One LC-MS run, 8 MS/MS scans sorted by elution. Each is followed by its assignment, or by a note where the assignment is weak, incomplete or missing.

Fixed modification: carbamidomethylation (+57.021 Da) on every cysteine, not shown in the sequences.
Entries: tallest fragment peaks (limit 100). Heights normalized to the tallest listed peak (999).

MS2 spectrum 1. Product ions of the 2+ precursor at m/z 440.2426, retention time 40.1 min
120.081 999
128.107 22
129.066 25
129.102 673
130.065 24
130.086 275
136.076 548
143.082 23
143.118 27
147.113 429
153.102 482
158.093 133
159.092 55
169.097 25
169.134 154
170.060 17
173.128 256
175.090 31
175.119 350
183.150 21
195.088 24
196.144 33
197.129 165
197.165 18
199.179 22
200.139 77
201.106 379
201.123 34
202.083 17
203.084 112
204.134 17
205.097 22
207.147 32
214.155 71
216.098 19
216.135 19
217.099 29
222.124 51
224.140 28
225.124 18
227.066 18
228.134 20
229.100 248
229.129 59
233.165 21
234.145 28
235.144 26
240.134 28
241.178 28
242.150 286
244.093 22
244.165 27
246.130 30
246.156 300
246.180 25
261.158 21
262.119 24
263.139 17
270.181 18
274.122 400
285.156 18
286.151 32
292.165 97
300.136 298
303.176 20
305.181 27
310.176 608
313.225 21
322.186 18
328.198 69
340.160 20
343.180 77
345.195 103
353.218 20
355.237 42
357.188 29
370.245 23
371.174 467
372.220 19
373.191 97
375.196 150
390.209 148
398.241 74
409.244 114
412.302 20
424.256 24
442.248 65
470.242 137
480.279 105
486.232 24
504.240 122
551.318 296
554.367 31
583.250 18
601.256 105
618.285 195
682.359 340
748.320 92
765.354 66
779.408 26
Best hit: VPMAAVYK at M+1 0.90
Measured neutral mass: 878.471 Da (M+1 peak) | Order taken from the database: none
Peak identities: y1 147.113, y2 310.176, y3 409.244, y4 480.279, y5 551.318, y6 682.359, y7 779.408, y7 2+ 390.209, b2 197.129, b5 470.242, y1-H2O 129.102, y1-NH3 130.086, y2-H2O 292.165, a2 169.134, a5 442.248, internal-AAV 242.150, internal-MAA 274.122, internal-PMA 300.136, internal-PMAA 371.174, internal-MAAV 373.191, imm Y 136.076

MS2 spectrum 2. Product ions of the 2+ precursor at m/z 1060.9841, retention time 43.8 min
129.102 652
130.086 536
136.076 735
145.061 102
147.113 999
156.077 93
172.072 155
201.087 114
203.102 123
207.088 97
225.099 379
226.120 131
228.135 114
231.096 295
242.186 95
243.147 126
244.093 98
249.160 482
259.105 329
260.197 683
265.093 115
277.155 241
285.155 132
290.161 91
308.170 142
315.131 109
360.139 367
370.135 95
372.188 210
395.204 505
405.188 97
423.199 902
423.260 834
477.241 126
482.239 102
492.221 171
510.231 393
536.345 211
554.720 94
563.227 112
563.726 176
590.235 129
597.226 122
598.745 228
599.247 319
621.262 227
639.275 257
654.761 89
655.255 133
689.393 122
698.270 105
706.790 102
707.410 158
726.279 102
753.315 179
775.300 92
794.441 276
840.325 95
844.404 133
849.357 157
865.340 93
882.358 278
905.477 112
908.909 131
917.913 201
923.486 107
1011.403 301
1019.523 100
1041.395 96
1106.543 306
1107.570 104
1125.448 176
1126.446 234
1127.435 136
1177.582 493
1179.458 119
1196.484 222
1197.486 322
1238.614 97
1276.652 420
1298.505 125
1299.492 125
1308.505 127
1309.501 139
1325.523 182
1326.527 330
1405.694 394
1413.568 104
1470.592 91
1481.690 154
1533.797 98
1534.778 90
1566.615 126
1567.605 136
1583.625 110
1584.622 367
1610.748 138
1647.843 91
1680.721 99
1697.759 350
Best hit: DGIHSENEENAESGNIYIK at M+2 0.95
Measured neutral mass: 2119.954 Da (M+2 peak) | Order taken from the database: D1-H4, G14-N15
Peak identities: y1 147.113, y2 260.197, y3 423.260, y4 536.345, y6 707.410, y7 794.441, y8 923.486, b4 423.199, b5 510.231, b6 639.275, b7 753.315, b8 882.358, b9 1011.403, b10 1125.448, b10 2+ 563.227, b11 1196.484, b11 2+ 598.745, b12 1325.523, b13 2+ 706.790, b15 1583.625, y1-H2O 129.102, y1-NH3 130.086, y2-H2O 242.186, y8-H2O 905.477, y16-NH3 2+ 908.909, b4-H2O 405.188, b5-H2O 492.221, b6-H2O 621.262, b8-NH3 865.340, b11-NH3 1179.458, b11-NH3 2+ 590.235, b12-NH3 1308.505, b13-NH3 2+ 698.270, a2 145.061, a4 395.204, a5 482.239, internal-GN 172.072, internal-AE 201.087, internal-HS-H2O 207.088, internal-HS 225.099, internal-NI 228.135, internal-EN 244.093, internal-IY-CO 249.160, internal-SGN 259.105, internal-IY 277.155, internal-GNI 285.155, internal-GIH 308.170, internal-ENA 315.131, internal-SGNI 372.188, imm Y 136.076, b10 2+ isotope 563.726, b11 2+ isotope 599.247, b10 isotope 1126.446, b11 isotope 1197.486, b12-NH3 isotope 1309.501, b12 isotope 1326.527, b15 isotope 1584.622

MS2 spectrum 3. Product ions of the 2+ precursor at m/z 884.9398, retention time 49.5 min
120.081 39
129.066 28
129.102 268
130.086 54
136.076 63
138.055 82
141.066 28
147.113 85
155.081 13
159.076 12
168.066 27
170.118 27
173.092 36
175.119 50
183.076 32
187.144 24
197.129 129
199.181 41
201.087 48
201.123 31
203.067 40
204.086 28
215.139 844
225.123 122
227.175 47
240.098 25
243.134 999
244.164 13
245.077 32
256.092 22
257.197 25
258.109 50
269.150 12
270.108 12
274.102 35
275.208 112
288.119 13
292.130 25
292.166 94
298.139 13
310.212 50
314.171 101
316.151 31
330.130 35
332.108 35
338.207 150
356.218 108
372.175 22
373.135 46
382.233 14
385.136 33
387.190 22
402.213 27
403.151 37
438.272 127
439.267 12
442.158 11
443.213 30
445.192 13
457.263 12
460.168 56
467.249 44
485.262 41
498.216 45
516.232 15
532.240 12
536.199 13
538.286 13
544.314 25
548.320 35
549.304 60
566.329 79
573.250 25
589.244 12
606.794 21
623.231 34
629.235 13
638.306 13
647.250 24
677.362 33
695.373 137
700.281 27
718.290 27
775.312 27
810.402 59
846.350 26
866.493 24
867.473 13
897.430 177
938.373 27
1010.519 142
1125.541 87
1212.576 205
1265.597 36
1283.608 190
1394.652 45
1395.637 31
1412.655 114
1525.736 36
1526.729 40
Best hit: ELLEASDLSDEQYKK at M+1 0.99
Measured neutral mass: 1767.865 Da (M+1 peak) | Order taken from the database: E1-L2
Peak identities: y1 147.113, y2 275.208, y3 438.272, y4 566.329, y5 695.373, y6 810.402, y7 897.430, y8 1010.519, y9 1125.541, y10 1212.576, y10 2+ 606.794, y11 1283.608, y12 1412.655, y13 1525.736, b2 243.134, b3 356.218, b4 485.262, y1-H2O 129.102, y1-NH3 130.086, y2-H2O 257.197, y4-H2O 548.320, y4-NH3 549.304, y5-H2O 677.362, y11-H2O 1265.597, y12-H2O 1394.652, y12-NH3 1395.637, b2-H2O 225.123, b3-H2O 338.207, b4-H2O 467.249, b5-H2O 538.286, a2 215.139, a4 457.263, internal-AS-H2O 141.066, internal-AS 159.076, internal-EA-CO 173.092, internal-EA-H2O 183.076, internal-LL-CO 199.181, internal-EA 201.087, internal-LS 201.123, internal-SD 203.067, internal-LL 227.175, internal-EQ-H2O 240.098, internal-DE 245.077, internal-ASD-H2O 256.092, internal-EQ 258.109, internal-EAS-H2O 270.108, internal-ASD 274.102, internal-EAS 288.119, internal-QY 292.130, internal-YK 292.166, internal-SDL-H2O 298.139, internal-LEA 314.171, internal-SDL 316.151, internal-SDE 332.108, internal-DEQ 373.135, internal-ASDL 387.190, internal-LSDE 445.192, internal-SDEQ 460.168, internal-DEQY 536.199, imm Y 136.076, y13 isotope 1526.729

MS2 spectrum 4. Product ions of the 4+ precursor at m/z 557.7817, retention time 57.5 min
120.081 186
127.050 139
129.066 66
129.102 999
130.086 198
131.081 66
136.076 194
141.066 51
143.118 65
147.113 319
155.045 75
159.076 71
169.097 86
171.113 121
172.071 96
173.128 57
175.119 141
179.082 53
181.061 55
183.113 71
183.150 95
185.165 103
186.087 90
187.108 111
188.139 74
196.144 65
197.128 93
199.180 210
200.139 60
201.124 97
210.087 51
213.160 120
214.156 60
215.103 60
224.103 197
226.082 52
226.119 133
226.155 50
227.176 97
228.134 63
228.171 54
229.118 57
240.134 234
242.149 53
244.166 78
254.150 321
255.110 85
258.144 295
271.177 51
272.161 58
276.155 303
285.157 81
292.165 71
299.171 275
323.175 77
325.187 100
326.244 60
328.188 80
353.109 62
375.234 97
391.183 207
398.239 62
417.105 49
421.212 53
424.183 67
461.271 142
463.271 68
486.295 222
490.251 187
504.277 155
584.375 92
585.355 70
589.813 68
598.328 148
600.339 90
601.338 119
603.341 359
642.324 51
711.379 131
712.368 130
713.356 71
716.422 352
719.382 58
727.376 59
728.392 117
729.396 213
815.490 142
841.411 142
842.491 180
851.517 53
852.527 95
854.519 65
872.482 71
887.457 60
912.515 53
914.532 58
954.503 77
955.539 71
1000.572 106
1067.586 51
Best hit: GNM[Oxidation]DVEKLEQLINEHGKEK at M+1 0.99
Measured neutral mass: 2227.098 Da (M+1 peak) | Order taken from the database: G1-N2, M3-K7, L8-Q10, G16-K17
Peak identities: y1 147.113, y2 276.155, y4 461.271, y5 598.328, y6 727.376, y7 841.411, y7 2+ 421.212, y8 954.503, y9 1067.586, y12 2+ 719.382, b2 172.071, y1-H2O 129.102, y1-NH3 130.086, y2-H2O 258.144, y10-NH3 2+ 589.813, b2-NH3 155.045, b3-CH4SO 255.110, b4-NH3 417.105

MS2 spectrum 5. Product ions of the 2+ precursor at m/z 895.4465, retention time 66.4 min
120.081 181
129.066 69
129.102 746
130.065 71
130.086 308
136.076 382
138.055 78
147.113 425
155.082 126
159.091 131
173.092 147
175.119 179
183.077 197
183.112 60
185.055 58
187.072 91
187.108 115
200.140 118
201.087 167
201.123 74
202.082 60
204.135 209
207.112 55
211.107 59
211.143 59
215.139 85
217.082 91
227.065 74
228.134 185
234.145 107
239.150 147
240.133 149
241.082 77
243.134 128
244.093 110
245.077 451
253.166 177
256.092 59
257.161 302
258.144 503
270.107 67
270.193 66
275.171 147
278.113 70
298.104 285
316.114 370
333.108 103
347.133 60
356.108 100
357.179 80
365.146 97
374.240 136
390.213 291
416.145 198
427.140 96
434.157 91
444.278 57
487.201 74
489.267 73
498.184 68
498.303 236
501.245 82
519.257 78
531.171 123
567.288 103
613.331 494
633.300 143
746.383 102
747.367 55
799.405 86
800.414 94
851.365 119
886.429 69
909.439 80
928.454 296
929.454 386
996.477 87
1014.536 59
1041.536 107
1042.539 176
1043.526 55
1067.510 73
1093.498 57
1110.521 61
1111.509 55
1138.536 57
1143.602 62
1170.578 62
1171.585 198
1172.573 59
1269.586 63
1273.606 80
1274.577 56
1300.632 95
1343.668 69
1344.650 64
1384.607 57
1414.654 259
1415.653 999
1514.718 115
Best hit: IRIDDWELEEDVQK at M+2 0.99
Measured neutral mass: 1788.878 Da (M+2 peak) | Order taken from the database: I1-R2, I3-D4
Peak identities: y1 147.113, y2 275.171, y3 374.240, y4 489.267, b2 270.193, b4 498.303, b5 613.331, b6 799.405, b7 928.454, b8 1041.536, b9 1170.578, b11 1414.654, y1-H2O 129.102, y1-NH3 130.086, y2-H2O 257.161, y2-NH3 258.144, b2-NH3 253.166, internal-LEED 487.201, imm W 159.091, b6 isotope 800.414, b7 isotope 929.454, b8 isotope 1042.539, b9 isotope 1171.585, b11 isotope 1415.653

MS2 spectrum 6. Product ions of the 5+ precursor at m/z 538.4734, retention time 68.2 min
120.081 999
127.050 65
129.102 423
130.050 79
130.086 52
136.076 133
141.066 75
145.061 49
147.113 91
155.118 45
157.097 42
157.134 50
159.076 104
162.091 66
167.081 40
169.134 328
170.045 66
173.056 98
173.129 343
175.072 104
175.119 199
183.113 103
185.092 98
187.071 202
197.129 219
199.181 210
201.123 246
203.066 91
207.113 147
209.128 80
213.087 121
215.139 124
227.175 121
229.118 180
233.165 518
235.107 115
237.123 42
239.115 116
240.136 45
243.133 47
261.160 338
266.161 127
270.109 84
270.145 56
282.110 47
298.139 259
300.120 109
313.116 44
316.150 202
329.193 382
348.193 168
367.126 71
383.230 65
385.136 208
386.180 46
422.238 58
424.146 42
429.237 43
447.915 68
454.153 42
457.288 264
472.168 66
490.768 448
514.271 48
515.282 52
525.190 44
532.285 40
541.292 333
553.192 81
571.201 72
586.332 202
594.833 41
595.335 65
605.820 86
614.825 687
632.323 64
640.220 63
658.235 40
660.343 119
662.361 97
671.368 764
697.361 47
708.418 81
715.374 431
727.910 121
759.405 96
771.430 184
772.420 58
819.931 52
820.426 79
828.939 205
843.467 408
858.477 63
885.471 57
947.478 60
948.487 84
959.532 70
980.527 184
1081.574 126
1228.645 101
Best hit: LFSPDGDGELDSIIFTHKEEKPGR at M+1 0.99
Measured neutral mass: 2687.331 Da (M+1 peak) | Order taken from the database: L1-F2, P4-L10, P22-G23
Peak identities: y1 175.119, y3 329.193, y4 457.288, y5 586.332, y6 715.374, y7 843.467, y7 2+ 422.238, y8 980.527, y8 2+ 490.768, y9 1081.574, y9 2+ 541.292, y10 1228.645, y10 2+ 614.825, y11 2+ 671.368, y11 3+ 447.915, y12 2+ 727.910, y13 2+ 771.430, y14 2+ 828.939, b2 261.160, b3 348.193, y6-H2O 697.361, y9-H2O 2+ 532.285, y10-H2O 2+ 605.820, y11-H2O 2+ 662.361, y14-H2O 2+ 819.931, y14-NH3 2+ 820.426, a2 233.165, internal-DG-CO 145.061, internal-SP-CO 157.097, internal-GE-CO 159.076, internal-SP-H2O 167.081, internal-DG 173.056, internal-SI-CO 173.129, internal-DS-CO 175.072, internal-SI-H2O 183.113, internal-SP 185.092, internal-GE 187.071, internal-II-CO 199.181, internal-SI 201.123, internal-DS 203.066, internal-FS-CO 207.113, internal-PD 213.087, internal-EL-CO 215.139, internal-II 227.175, internal-LD 229.118, internal-FS 235.107, internal-TH 239.115, internal-EL 243.133, internal-HK 266.161, internal-PDG 270.109, internal-SPD-H2O 282.110, internal-LDS-H2O 298.139, internal-SPD 300.120, internal-LDS 316.150, internal-PDGD 385.136, internal-FTH 386.180, internal-LDSI 429.237, internal-KEEK 515.282, internal-PDGDGE 571.201, imm F 120.081

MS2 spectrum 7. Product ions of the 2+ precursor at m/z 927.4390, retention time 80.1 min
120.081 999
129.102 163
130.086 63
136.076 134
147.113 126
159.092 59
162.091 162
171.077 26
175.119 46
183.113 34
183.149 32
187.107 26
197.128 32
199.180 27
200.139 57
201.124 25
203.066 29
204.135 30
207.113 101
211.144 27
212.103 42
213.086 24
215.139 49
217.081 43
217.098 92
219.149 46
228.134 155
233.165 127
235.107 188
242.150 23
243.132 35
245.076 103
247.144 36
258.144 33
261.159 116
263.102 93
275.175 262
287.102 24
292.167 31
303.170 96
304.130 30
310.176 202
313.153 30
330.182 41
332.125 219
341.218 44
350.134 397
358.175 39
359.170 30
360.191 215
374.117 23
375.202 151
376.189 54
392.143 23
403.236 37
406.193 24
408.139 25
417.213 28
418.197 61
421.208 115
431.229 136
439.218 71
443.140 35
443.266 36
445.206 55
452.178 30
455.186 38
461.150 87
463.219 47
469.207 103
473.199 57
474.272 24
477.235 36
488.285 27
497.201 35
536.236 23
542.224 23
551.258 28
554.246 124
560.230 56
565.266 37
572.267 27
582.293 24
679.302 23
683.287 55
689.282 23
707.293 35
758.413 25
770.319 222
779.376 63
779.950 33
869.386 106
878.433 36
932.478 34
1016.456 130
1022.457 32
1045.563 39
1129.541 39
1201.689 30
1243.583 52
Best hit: FSDFLNLFVSEDEYK at M+1 0.99
Measured neutral mass: 1852.863 Da (M+1 peak) | Order taken from the database: F1-S2
Peak identities: y1 147.113, y2 310.176, y3 439.218, y4 554.246, y5 683.287, y6 770.319, y7 869.386, y8 1016.456, y9 1129.541, y10 1243.583, b2 235.107, b3 350.134, b4 497.201, y1-H2O 129.102, y1-NH3 130.086, y2-H2O 292.167, y3-H2O 421.208, y4-H2O 536.236, b2-H2O 217.098, b3-H2O 332.125, a2 207.113, a4 469.207, internal-VS 187.107, internal-LN-CO 200.139, internal-SD 203.066, internal-SE 217.081, internal-FV-CO 219.149, internal-LN 228.134, internal-FL-CO 233.165, internal-ED 245.076, internal-FV 247.144, internal-FL 261.159, internal-DF 263.102, internal-LNL 341.218, internal-EDE 374.117, internal-FLN 375.202, internal-DFL 376.189, internal-DEY 408.139, internal-SEDE 461.150, internal-SDFL 463.219, internal-NLFV 474.272, internal-FLNL 488.285, imm F 120.081, imm Y 136.076

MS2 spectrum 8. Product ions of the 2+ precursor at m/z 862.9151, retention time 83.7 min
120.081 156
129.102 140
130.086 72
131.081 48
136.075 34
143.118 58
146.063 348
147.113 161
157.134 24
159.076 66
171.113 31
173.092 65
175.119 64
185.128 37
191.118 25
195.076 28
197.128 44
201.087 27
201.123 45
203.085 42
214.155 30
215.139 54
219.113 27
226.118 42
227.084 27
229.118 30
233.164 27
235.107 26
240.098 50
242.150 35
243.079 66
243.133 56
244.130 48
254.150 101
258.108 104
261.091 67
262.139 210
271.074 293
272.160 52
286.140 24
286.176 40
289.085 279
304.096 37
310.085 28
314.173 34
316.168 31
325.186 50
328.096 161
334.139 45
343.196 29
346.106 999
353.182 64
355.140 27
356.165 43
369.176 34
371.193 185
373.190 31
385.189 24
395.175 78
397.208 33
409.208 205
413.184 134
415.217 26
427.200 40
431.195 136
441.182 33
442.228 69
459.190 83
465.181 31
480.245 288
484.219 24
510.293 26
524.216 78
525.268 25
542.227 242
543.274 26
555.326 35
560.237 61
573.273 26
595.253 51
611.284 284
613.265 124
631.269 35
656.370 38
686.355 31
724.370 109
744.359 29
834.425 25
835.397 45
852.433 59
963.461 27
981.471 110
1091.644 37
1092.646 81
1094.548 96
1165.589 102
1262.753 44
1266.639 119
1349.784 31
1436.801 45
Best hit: [Acetyl]-MDGLTALEQIMAFDK 0.80 / other 0.20
Measured neutral mass: 1723.816 Da
Peak identities: y1 147.113, y2 262.139, y3 409.208, y4 480.245, y5 611.284, y6 724.370, y7 852.433, y8 981.471, y9 1094.548, y10 1165.589, y11 1266.639, b2 289.085, b3 346.106, b4 459.190, b5 560.237, b6 631.269, b7 744.359, y1-H2O 129.102, y1-NH3 130.086, y2-H2O 244.130, y7-H2O 834.425, y7-NH3 835.397, y8-H2O 963.461, b2-H2O 271.074, b3-H2O 328.096, b4-H2O 441.182, b5-H2O 542.227, b6-H2O 613.265, a1 146.063, a2 261.091, a4 431.195, internal-GL-CO 143.118, internal-AL-CO 157.134, internal-GL 171.113, internal-TA 173.092, internal-AL 185.128, internal-AF-CO 191.118, internal-LT-H2O 197.128, internal-MA 203.085, internal-QI-CO 214.155, internal-LT 215.139, internal-AF 219.113, internal-EQ-H2O 240.098, internal-QI 242.150, internal-LE 243.133, internal-GLT-H2O 254.150, internal-EQ 258.108, internal-GLT 272.160, internal-DGL 286.140, internal-LTA 286.176, internal-ALE 314.173, internal-IMA 316.168, internal-AFD 334.139, internal-GLTA 343.196, internal-LEQ-H2O 353.182, internal-LEQ 371.193, internal-QIM 373.190, internal-TALE 415.217, internal-ALEQ 442.228, internal-MAFD 465.181, imm F 120.081

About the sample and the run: Species sampled: Treponema denticola ATCC 35405. Conditions of this sample: strain: ATCC 35405. The peptides come from proteins digested with trypsin. Acquisition was done on Q Exactive.